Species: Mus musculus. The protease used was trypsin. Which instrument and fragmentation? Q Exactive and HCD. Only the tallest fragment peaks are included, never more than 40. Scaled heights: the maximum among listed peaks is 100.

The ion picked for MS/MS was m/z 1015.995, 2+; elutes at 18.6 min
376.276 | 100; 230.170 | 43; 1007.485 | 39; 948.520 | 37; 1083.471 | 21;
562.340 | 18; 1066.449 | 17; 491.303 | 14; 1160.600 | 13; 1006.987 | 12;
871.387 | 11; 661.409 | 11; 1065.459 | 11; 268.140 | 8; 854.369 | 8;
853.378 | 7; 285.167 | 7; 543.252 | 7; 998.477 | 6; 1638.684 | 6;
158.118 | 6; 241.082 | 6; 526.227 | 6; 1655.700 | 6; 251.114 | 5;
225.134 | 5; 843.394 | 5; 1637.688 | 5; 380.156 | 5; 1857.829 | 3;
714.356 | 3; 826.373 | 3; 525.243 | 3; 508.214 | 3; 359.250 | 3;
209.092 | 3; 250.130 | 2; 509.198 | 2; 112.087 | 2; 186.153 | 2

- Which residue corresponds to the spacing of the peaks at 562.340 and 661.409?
  A gap of 99.069 fits valine (V), residue mass 99.068.

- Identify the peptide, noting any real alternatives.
  1. QREEQAEPDGTEVADK[+229.1629], probability 99%

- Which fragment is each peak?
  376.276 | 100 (y1); 230.170 | 43 (whole tag); 1007.485 | 39 (parent-NH3++); 948.520 | 37 (y7); 1083.471 | 21 (b9);
562.340 | 18 (y3); 1066.449 | 17 (b9-NH3); 491.303 | 14 (y2); 1160.600 | 13 (y9); 1006.987 | 12 (parent-H2O++);
871.387 | 11 (b7); 661.409 | 11 (y4); 1065.459 | 11 (b9-H2O); 268.140 | 8 (b2-NH3); 854.369 | 8 (b7-NH3);
853.378 | 7 (b7-H2O); 285.167 | 7 (b2); 543.252 | 7 (b4); 998.477 | 6 (unknown); 1638.684 | 6 (b15-NH3);
158.118 | 6 (unknown); 241.082 | 6 (unknown); 526.227 | 6 (b4-NH3); 1655.700 | 6 (b15); 251.114 | 5 (unknown);
225.134 | 5 (unknown); 843.394 | 5 (a7); 1637.688 | 5 (unknown); 380.156 | 5 (unknown); 1857.829 | 3 (unknown);
714.356 | 3 (unknown); 826.373 | 3 (unknown); 525.243 | 3 (b4-H2O); 508.214 | 3 (unknown); 359.250 | 3 (y1-NH3);
209.092 | 3 (unknown); 250.130 | 2 (unknown); 509.198 | 2 (unknown); 112.087 | 2 (immonium R-NH3); 186.153 | 2 (unknown)

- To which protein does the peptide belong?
  Myosin-2 (Myh2, G3UW82), residues 371 to 386 (shared; other genes: 5).

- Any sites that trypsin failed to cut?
  The sequence shows 1: after R2.